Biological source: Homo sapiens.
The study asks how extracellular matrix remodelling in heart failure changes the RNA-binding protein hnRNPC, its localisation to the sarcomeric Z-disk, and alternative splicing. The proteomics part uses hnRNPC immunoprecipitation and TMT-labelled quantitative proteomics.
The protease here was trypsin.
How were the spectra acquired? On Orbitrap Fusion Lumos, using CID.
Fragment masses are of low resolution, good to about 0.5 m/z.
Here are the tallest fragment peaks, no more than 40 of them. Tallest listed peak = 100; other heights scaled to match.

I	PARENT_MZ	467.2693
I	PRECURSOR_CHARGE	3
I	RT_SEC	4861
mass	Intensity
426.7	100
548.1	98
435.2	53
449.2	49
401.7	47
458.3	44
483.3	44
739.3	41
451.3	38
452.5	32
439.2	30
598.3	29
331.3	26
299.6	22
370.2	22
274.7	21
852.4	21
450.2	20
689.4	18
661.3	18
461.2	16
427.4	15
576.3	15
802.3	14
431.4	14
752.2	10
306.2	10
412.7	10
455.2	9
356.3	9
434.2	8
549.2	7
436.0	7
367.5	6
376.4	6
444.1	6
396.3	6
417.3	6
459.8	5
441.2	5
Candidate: [TMTpro]-ITGYLLEMR [99%]
Modified residues: a TMTpro tag on the N-terminus | Elemental formula: C57[13C]7H107N13[15N]2O17S | Calculated monoisotopic mass: 1398.7866 Da | Share of listed intensity explained: 53% | Bonds covered: 6 of 8 | Protein: Titin (TTN, Q8WZ42) | Protein positions: 29504-29512 | Organism: Homo sapiens | Neutral mass: 1398.786 Da | Residues whose order the peaks leave open: I1-T2, M8-R9
Assignments: 306.2 = y(2); 435.2 = y(3); 274.7 = y(4)++; 661.3 = y(5); 331.3 = y(5)++; 412.7 = y(6)++; 441.2 = y(7)++; 576.3 = b(3); 739.3 = b(4); 370.2 = b(4)++; 852.4 = b(5); 426.7 = b(5)++; 483.3 = b(6)++; 548.1 = y(4) or b(7)++; 461.2 = p-H2O+++; 436.0 = y(3) iso1